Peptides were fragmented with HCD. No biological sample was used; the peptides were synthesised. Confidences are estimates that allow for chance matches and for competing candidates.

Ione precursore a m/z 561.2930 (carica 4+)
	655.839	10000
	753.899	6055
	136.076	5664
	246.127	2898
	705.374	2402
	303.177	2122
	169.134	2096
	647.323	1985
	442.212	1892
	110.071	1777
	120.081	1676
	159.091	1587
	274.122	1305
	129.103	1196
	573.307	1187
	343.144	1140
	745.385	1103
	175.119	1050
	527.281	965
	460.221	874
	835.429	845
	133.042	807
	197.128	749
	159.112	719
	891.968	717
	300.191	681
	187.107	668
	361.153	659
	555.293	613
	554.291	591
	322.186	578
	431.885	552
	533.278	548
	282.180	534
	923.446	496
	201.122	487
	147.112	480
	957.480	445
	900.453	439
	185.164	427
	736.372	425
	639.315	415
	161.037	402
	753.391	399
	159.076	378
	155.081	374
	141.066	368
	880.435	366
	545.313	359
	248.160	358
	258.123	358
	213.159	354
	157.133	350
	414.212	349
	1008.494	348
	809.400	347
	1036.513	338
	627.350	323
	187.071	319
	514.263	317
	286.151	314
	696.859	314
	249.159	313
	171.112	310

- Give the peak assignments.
  655.839 [y10 2+], 753.899 [y12 2+], 136.076 [immonium Y], 246.127 [a2], 705.374 [y11 2+], 303.177 [y2], 169.134 [internal-PV-CO], 647.323 [b16 3+], 442.212 [b4-H2O], 110.071 [immonium H], 159.091 [immonium W], 274.122 [b2], 573.307 [b5], 343.144 [b3-H2O], 745.385 [y12-NH3 2+], 175.119 [y1], 527.281 [y8 2+], 460.221 [b4], 835.429 [y13 2+], 133.042 [a1], 197.128 [internal-PV], 159.112 [internal-SV-CO], 891.968 [y14 2+], 300.191 [internal-ISV], 187.107 [internal-SV], 361.153 [b3], 555.293 [b5-H2O], 554.291 [y9-NH3 2+], 282.180 [internal-ISV-H2O], 923.446 [y7-NH3], 201.122 [internal-IS], 185.164 [internal-VL-CO], 736.372 [b6], 545.313 [a5], 258.123 [internal-WA], 213.159 [internal-VL], 414.212 [y3-H2O], 809.400 [y6-NH3], 286.151 [y2-NH3], 696.859 [y11-NH3 2+]

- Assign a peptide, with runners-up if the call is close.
  C(+57.02)ISVLYPVWALNHRTEQR
Est. probability: 0.99
Other candidates: -